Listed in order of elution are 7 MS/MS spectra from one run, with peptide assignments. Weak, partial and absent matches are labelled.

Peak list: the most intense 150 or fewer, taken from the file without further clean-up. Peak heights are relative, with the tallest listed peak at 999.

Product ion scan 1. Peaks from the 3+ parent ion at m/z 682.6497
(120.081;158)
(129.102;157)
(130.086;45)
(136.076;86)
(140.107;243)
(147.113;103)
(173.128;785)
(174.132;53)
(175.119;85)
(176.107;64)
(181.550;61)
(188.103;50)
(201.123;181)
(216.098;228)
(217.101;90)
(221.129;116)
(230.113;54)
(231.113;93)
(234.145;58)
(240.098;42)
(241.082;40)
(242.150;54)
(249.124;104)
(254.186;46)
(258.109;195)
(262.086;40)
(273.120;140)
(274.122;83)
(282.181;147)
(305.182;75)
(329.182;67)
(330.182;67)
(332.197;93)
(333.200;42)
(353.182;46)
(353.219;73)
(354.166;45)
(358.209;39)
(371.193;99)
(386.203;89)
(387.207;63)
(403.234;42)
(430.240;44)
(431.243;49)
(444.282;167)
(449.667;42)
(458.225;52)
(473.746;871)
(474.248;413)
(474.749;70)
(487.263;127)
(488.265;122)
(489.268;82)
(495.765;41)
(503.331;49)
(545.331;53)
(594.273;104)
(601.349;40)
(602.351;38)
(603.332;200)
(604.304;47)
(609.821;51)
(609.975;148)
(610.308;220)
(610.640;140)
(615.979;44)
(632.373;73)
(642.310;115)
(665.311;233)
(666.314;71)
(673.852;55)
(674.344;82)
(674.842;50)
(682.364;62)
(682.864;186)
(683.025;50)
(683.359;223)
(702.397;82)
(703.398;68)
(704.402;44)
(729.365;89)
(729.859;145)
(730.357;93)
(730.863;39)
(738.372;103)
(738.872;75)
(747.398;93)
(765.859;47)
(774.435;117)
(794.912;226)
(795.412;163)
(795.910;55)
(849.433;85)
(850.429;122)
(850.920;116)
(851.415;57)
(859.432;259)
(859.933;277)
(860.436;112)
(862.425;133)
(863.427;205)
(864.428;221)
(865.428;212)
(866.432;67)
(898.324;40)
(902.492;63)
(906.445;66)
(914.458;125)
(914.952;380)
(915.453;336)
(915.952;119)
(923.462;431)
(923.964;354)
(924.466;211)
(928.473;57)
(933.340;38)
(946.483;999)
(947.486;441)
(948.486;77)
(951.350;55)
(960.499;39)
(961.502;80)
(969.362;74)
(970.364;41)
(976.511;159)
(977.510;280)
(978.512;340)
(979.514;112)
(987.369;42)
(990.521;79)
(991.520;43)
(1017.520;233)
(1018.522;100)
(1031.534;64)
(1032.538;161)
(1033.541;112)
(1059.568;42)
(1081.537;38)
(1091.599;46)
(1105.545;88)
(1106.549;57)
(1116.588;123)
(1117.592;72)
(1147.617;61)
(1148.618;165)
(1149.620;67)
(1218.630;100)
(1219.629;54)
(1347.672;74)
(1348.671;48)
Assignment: SSTETC(+57.02)YSAIPK(+56.03)ASSDASK
Conf.: 0.40
Other possibilities: another sequence or form (confidence 0.60)
What each peak is: y1-H2O (129.102); y1-NH3 (130.086); Imm-Y (136.076); y1 (147.113); y2 (234.145); b3-H2O (258.109); AIP internal (282.181); y3 (305.182); PK(+56.03)A internal (353.219); y9²⁺ (473.746); y9²⁺ isotope (474.248); y9²⁺ 2nd isotope (474.749); y6 (594.273); PK(+56.03)ASSD internal (642.310); y7 (665.311); y7 isotope (666.314); y8 (849.433); b8-H2O (898.324); y9-H2O (928.473); y9 (946.483); y9 isotope (947.486); y9 2nd isotope (948.486); b9-H2O (969.362); b9-H2O isotope (970.364); b9 (987.369); y10 (1059.568)

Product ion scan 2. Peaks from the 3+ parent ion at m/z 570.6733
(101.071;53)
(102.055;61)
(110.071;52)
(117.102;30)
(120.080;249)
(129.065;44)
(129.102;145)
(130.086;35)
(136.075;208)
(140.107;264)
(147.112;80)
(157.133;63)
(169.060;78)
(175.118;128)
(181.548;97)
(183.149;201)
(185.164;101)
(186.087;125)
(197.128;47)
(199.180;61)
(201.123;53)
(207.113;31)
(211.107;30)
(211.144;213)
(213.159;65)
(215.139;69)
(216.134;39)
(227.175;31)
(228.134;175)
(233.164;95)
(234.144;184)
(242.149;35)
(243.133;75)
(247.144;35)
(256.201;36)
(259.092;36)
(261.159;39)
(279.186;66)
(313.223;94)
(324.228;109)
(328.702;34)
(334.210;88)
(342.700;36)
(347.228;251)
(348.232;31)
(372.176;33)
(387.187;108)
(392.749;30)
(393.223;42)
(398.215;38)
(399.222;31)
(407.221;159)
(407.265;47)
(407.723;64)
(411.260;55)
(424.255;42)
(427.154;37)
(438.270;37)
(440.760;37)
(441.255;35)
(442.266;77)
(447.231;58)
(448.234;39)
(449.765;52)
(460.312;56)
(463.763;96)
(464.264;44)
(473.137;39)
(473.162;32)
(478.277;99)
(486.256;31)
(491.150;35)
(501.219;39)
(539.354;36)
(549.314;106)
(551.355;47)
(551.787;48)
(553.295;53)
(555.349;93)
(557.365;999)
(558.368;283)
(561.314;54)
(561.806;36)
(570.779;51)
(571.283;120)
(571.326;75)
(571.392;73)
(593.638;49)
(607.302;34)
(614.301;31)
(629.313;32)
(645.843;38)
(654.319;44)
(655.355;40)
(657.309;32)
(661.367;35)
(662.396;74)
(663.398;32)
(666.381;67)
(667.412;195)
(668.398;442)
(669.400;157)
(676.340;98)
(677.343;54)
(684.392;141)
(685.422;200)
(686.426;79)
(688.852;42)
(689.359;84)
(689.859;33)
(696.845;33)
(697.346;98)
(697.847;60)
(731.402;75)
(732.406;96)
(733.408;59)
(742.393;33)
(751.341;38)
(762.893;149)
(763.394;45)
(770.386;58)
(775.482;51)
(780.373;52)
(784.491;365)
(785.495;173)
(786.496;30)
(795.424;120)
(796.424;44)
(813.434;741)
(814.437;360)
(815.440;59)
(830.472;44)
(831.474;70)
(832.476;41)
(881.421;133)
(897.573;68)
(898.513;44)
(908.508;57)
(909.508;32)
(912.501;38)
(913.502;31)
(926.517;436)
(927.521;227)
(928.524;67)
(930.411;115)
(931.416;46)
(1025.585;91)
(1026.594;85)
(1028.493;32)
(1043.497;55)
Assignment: KK(+56.03)ELEEIVQPIISK
Conf.: 0.50
Other possibilities: K(+56.03)KELEEIVQPIISK (confidence 0.40)
Localization is not certain.
What each peak is (first sequence): Imm-Q (101.071); Imm-E (102.055); y1-H2O (129.102); y1-NH3 (130.086); y1 (147.112); PI-CO internal (183.149); IV-CO internal (185.164); II-CO internal (199.180); IS internal (201.123); PI internal (211.144); IV internal (213.159); EL-CO internal (215.139); y2-H2O (216.134); II internal (227.175); VQ internal (228.134); y2 (234.144); EL internal (243.133); EE internal (259.092); y5²⁺ (279.186); b2 (313.223); PII internal (324.228); y6-H2O²⁺ (334.210); b5²⁺ (342.700); y3 (347.228); y3 isotope (348.232); ELE internal (372.176); y7²⁺ (392.749); b6-H2O²⁺ (398.215); b6²⁺ (407.221); b6²⁺ isotope (407.723); PIIS internal (411.260); b3-H2O (424.255); IVQP internal (438.270); b3 (442.266); y4 (460.312); b7²⁺ (463.763); b7²⁺ isotope (464.264); ELEE internal (501.219); y5-H2O (539.354); b4 (555.349); y5 (557.365); y5 isotope (558.368); b5-H2O (666.381); y6-H2O (667.412); y6-NH3 (668.398); y6-NH3 isotope (669.400); b5 (684.392); y6 (685.422); y6 isotope (686.426); y7 (784.491); y7 isotope (785.495); y7 2nd isotope (786.496); b6-H2O (795.424); b6-H2O isotope (796.424); b6 (813.434); b6 isotope (814.437); b6 2nd isotope (815.440); y8 (897.573); b7-H2O (908.508); b7-H2O isotope (909.508); b7 (926.517); b7 isotope (927.521); b7 2nd isotope (928.524); b8 (1025.585); b8 isotope (1026.594)

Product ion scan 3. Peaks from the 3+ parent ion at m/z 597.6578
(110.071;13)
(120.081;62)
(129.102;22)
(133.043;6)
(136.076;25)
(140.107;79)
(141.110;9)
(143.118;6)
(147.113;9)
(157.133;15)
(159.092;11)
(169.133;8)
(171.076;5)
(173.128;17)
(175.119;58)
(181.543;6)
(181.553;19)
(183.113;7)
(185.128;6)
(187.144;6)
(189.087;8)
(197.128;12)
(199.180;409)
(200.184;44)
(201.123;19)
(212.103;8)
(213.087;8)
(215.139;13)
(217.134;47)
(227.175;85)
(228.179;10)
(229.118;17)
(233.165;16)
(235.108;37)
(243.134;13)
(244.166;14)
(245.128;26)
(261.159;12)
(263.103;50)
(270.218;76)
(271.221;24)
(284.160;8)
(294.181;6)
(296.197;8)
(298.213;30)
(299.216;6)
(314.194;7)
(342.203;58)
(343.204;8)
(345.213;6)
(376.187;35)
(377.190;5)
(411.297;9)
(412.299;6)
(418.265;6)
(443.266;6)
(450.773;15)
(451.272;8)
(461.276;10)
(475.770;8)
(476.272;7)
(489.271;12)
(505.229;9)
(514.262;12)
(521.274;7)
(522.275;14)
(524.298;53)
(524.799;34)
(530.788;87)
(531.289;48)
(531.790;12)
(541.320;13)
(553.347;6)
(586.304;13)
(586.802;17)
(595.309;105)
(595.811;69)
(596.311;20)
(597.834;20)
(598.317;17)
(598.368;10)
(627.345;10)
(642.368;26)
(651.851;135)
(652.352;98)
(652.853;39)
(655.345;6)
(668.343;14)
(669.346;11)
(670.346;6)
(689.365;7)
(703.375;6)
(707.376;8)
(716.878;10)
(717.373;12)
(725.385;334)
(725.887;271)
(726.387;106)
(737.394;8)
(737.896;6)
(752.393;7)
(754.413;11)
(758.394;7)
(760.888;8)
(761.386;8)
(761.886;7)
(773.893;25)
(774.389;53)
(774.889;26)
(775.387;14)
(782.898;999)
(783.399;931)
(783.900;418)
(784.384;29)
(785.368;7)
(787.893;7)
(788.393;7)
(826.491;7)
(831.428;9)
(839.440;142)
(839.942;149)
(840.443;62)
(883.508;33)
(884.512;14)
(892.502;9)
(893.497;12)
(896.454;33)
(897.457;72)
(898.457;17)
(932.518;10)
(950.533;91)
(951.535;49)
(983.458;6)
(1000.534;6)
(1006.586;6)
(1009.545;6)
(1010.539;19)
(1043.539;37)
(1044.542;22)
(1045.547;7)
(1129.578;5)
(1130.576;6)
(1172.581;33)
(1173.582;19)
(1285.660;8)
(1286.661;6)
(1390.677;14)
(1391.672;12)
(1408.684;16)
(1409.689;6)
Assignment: LIDFLEC(+57.02)GK(+56.03)TNLRR
Conf.: 0.90
What each peak is: Imm-F (120.081); Imm-C(cam) (133.043); y1 (175.119); a2 (199.180); a2 isotope (200.184); ID-CO internal (201.123); LE-CO internal (215.139); b2 (227.175); b2 isotope (228.179); ID internal (229.118); FL-CO internal (233.165); DF-CO internal (235.108); LE internal (243.134); FL internal (261.159); DF internal (263.103); y2-NH3 (314.194); b3 (342.203); b3 isotope (343.204); IDF internal (376.187); IDF internal isotope (377.190); y7²⁺ (450.773); y7²⁺ isotope (451.272); a4 (461.276); b4 (489.271); DFLE internal (505.229); y8-NH3²⁺ (522.275); y8²⁺ (530.788); y8²⁺ isotope (531.289); y8²⁺ 2nd isotope (531.790); y4-NH3 (541.320); y9-H2O²⁺ (586.304); y9-H2O²⁺ isotope (586.802); y9²⁺ (595.309); y9²⁺ isotope (595.811); y9²⁺ 2nd isotope (596.311); y5-NH3 (642.368); y10²⁺ (651.851); y10²⁺ isotope (652.352); y10²⁺ 2nd isotope (652.853); y11-NH3²⁺ (716.878); y11²⁺ (725.385); y11²⁺ isotope (725.887); y11²⁺ 2nd isotope (726.387); y12-H2O²⁺ (773.893); y12-NH3²⁺ (774.389); y12-NH3²⁺ isotope (774.889); y12-NH3²⁺ 2nd isotope (775.387); y12²⁺ (782.898); y12²⁺ isotope (783.399); y12²⁺ 2nd isotope (783.900); y6-NH3 (826.491); y13²⁺ (839.440); y13²⁺ isotope (839.942); y13²⁺ 2nd isotope (840.443); y7-NH3 (883.508); y7-NH3 isotope (884.512); y8-NH3 (1043.539); y8-NH3 isotope (1044.542); y8-NH3 2nd isotope (1045.547); y9-NH3 (1172.581); y9-NH3 isotope (1173.582); y10-NH3 (1285.660); y10-NH3 isotope (1286.661)

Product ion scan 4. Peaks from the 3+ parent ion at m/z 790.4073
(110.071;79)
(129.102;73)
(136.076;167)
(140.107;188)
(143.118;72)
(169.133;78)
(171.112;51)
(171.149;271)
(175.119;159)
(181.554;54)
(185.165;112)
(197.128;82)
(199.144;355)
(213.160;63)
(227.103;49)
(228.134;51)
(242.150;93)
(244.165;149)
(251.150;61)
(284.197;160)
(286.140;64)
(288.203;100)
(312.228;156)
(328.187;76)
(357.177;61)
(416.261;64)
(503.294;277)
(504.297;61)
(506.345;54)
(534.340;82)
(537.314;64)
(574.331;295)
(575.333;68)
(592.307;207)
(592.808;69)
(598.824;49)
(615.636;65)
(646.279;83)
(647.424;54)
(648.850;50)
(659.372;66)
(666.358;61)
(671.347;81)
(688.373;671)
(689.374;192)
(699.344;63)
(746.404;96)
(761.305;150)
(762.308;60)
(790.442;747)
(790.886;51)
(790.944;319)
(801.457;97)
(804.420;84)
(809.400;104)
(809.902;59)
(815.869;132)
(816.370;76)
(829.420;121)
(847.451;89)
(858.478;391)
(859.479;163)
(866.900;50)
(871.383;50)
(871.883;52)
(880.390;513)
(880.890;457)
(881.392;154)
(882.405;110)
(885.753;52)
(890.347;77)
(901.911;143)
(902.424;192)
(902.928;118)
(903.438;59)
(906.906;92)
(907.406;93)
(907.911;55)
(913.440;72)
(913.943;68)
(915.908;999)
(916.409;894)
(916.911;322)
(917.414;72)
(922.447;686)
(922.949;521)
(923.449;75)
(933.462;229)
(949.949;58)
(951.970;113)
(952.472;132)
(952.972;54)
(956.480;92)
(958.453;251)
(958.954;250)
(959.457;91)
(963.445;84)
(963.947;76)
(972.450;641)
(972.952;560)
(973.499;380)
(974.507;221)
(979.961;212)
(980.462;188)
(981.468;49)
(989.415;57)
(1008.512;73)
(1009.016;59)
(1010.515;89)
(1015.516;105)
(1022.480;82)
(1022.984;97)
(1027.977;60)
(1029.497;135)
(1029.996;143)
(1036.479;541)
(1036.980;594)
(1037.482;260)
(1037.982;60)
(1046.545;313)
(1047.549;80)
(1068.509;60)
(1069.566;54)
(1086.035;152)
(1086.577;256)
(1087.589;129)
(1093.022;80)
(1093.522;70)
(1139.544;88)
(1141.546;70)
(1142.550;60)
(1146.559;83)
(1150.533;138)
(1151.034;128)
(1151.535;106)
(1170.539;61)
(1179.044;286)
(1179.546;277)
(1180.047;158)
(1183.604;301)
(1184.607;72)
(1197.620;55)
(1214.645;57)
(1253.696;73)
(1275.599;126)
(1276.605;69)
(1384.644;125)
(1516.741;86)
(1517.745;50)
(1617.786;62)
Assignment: VVIVDPETGK(+56.03)EMSVYEAYRK
Conf.: 0.85
Other possibilities: another sequence or form (confidence 0.15)
What each peak is: y1-H2O (129.102); Imm-Y (136.076); a2 (171.149); b2 (199.144); b3 (312.228); IVD internal (328.187); y4 (537.314); y5 (666.358); y13²⁺ (809.400); y13²⁺ isotope (809.902); y6 (829.420); y15-H2O²⁺ (913.440); y15-H2O²⁺ isotope (913.943); y15²⁺ (922.447); y15²⁺ isotope (922.949); y15²⁺ 2nd isotope (923.449); y16²⁺ (979.961); y16²⁺ isotope (980.462); y8 (1015.516); y17²⁺ (1029.497); y17²⁺ isotope (1029.996); y18²⁺ (1086.035); y9 (1146.559); y10 (1275.599); y10 isotope (1276.605); y12 (1516.741); y12 isotope (1517.745); y13 (1617.786)

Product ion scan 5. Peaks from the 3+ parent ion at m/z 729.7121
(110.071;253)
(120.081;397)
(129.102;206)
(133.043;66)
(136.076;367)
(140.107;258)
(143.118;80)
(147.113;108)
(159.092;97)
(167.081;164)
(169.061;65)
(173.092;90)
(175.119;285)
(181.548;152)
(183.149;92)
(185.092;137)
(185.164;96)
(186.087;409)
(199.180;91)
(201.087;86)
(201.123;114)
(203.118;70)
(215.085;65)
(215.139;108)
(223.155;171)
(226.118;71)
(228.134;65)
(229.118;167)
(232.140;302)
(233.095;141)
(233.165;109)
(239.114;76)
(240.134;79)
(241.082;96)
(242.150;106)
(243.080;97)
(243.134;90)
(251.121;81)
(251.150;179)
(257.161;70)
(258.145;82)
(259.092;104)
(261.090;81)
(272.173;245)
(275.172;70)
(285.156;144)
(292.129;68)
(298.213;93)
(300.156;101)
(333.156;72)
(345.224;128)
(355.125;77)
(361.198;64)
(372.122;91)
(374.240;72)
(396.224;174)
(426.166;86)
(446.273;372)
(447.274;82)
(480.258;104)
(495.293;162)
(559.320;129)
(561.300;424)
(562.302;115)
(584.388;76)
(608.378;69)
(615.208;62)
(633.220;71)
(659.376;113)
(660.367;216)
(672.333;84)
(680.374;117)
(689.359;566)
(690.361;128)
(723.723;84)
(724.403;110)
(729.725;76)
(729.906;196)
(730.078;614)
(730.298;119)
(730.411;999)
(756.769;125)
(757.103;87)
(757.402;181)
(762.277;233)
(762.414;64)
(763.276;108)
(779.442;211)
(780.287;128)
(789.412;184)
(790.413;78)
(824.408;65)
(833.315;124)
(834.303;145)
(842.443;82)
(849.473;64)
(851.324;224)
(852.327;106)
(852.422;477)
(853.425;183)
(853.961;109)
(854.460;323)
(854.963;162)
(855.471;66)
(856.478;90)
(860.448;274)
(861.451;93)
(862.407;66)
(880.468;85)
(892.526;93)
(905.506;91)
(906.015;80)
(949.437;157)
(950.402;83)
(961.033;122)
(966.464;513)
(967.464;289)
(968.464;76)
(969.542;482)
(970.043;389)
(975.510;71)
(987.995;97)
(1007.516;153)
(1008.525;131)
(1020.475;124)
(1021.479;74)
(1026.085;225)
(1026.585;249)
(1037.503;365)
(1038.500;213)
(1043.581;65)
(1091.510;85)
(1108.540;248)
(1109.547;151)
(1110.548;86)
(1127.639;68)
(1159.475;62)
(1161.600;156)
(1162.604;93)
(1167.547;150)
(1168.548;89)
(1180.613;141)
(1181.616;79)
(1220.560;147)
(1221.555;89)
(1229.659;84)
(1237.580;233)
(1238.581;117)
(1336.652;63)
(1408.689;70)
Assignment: ANVPNK(+56.03)VIQC(+57.02)FAETGQVQK
Conf.: 0.85
Other possibilities: another sequence or form (confidence 0.15)
What each peak is: Imm-F (120.081); y1-H2O (129.102); Imm-C(cam) (133.043); y1 (147.113); b2-NH3 (169.061); b2 (186.087); a3 (257.161); y2-NH3 (258.145); y2 (275.172); b3 (285.156); y3 (374.240); y5 (559.320); y6 (660.367); b6 (680.374); b7-NH3 (762.414); b7 (779.442); y7 (789.412); y7 isotope (790.413); y8-H2O (842.443); y8 (860.448); y8 isotope (861.451); b8 (892.526); y9 (1007.516); y9 isotope (1008.525); y10 (1167.547); y10 isotope (1168.548); b10 (1180.613); b10 isotope (1181.616); y12 (1408.689)

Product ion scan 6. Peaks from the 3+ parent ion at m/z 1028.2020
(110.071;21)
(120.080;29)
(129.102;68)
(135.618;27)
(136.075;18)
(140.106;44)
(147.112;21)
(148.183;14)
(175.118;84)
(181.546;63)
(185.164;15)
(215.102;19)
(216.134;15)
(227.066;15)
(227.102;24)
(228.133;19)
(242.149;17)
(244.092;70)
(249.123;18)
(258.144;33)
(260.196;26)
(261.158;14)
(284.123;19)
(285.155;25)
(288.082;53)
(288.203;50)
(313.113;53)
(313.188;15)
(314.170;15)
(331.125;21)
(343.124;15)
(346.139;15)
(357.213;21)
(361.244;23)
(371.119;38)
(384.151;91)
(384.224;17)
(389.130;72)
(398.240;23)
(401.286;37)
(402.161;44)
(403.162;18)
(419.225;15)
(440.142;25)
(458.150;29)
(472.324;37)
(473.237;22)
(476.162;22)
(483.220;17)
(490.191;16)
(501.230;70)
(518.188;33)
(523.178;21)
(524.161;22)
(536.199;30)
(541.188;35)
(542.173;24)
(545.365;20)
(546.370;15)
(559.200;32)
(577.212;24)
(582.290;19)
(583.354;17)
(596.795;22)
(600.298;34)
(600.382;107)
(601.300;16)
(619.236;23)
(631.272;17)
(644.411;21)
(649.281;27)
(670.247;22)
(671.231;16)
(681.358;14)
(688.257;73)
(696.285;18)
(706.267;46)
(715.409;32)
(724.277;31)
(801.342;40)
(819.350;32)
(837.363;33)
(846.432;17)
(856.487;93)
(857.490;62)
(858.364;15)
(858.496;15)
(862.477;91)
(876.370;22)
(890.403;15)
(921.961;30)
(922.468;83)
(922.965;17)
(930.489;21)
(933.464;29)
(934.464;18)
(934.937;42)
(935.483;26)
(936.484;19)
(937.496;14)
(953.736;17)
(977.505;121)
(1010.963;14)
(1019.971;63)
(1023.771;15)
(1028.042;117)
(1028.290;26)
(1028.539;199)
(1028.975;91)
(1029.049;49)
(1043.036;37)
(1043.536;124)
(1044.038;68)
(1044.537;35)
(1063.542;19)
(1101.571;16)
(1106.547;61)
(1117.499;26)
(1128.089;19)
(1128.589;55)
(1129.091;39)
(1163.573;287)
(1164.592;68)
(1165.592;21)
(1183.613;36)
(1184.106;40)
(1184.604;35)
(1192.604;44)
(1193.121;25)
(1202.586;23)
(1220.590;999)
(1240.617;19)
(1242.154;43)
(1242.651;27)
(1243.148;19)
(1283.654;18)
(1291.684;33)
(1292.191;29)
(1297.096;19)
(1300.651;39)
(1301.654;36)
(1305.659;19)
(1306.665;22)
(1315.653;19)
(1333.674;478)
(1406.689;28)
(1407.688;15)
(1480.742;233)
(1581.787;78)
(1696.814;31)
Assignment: DQSAVVVQGLPEGVAFK(+57.02)HPENYDLATLK
Conf.: 0.65
Other possibilities: another sequence or form (confidence 0.35)
What each peak is: Imm-H (110.071); Imm-F (120.080); y1-H2O (129.102); Imm-Y (136.075); y1 (147.112); b2-NH3 (227.066); GVA internal (228.133); b2 (244.092); SAV internal (258.144); y2 (260.196); PEG internal (284.123); VQG internal (285.155); b3-H2O (313.113); b3 (331.125); SAVV internal (357.213); y3 (361.244); b4-H2O (384.151); VVQG internal (384.224); VQGL internal (398.240); b4 (402.161); b4 isotope (403.162); a5 (473.237); b5-H2O (483.220); b5 (501.230); y5 (545.365); y5 isotope (546.370); b6 (600.298); PEGVAF internal (601.300); PENYD internal (619.236); b7-H2O (681.358); y16²⁺ (930.489); y18²⁺ (1043.536); y18²⁺ isotope (1044.038); y18²⁺ 2nd isotope (1044.537); y20²⁺ (1128.589); y20²⁺ isotope (1129.091); y21-H2O²⁺ (1183.613); y21-H2O²⁺ isotope (1184.106); y21-H2O²⁺ 2nd isotope (1184.604); y21²⁺ (1192.604); y22²⁺ (1242.154); y22²⁺ isotope (1242.651); y22²⁺ 2nd isotope (1243.148); y23²⁺ (1291.684); y23²⁺ isotope (1292.191); y11 (1300.651); y11 isotope (1301.654)

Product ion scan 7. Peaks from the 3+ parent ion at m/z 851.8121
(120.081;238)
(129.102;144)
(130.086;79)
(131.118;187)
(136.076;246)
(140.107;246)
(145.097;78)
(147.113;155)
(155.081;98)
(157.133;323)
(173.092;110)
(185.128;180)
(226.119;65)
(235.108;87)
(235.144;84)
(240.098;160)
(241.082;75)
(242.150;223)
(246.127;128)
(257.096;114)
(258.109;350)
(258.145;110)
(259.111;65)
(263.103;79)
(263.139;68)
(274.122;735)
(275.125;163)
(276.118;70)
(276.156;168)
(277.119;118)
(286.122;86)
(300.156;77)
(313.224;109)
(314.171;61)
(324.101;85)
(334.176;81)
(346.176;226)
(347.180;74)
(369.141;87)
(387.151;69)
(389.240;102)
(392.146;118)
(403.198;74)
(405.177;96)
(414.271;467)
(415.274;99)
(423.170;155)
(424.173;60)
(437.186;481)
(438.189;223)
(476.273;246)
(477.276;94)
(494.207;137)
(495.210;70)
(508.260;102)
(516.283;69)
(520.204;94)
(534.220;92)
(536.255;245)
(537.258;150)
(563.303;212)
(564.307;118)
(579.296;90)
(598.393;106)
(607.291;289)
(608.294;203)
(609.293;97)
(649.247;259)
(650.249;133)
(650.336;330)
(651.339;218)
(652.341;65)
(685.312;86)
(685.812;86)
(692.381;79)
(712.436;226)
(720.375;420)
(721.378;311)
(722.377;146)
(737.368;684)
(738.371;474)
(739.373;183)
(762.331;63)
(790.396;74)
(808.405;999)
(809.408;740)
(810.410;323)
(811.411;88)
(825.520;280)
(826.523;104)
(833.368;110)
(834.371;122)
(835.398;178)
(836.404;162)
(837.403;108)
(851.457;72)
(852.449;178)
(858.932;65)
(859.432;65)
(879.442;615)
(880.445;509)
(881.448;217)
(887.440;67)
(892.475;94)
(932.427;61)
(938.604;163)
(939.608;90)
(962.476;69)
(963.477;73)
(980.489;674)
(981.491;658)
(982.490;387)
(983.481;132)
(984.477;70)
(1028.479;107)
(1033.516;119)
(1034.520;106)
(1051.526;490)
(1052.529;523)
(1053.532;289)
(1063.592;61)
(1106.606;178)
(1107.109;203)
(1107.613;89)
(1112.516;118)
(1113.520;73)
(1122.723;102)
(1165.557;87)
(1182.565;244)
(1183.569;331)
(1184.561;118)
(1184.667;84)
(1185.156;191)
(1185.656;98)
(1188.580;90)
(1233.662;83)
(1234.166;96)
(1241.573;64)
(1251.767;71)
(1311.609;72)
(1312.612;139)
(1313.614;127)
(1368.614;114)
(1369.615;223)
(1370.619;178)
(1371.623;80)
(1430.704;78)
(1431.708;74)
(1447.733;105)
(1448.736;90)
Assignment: ALGVSNFNHFQIERLLNK(+56.03)PGLK picked at isotope +2
Conf.: 0.40
Other possibilities: another sequence or form (confidence 0.60)
What each peak is: Imm-F (120.081); y1-H2O (129.102); y1-NH3 (130.086); y1 (147.113); a2 (157.133); b2 (185.128); b3 (242.150); y4 (414.271); y4 isotope (415.274); y5 (598.393); y6 (712.436); y7 (825.520); y7 isotope (826.523); y8 (938.604); y8 isotope (939.608)

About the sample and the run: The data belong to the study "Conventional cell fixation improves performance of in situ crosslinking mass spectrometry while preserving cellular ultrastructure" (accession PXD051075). The study's record names Escherichia coli and Homo sapiens. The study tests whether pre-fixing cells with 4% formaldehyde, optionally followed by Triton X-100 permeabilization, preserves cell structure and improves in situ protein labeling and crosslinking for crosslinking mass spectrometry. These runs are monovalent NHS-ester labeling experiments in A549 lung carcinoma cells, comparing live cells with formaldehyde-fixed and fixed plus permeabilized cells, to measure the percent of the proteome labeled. Sample details: strain: A549; material: cells; treatment: 4% formaldehyde fixation; dose: 1 mM labeling reagent; time: 30 min labeling; medium: Ham's F-12K with 10% FBS. The protease used was trypsin. Fragmentation: HCD; instrument: Orbitrap Eclipse.